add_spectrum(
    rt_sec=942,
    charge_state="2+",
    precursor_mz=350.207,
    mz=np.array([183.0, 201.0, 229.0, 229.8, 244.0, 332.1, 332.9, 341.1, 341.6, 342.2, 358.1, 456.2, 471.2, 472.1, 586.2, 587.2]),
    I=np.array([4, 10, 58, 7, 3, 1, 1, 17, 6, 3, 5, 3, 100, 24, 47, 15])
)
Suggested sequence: LSASPPK
How sure: 60%
Not ruled out: IGGDLPK - 30%; IIGGDPK - 5%
Precursor neutral mass: 698.399 Da
Annotated peaks, assuming the first:
b2-H2O: 183.0
b2: 201.0
y3 or b4-H2O: 341.1
b5: 456.2
y6: 586.2
y6 isotope: 587.2

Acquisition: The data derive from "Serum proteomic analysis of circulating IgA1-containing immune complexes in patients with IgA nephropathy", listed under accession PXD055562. Source species: Homo sapiens. The sample: material: blood serum; extract: monomeric IgA1 fraction. Enzyme: trypsin. Source instrument: LTQ Orbitrap Velos. MS2 resolution: low (0.5 m/z tolerance).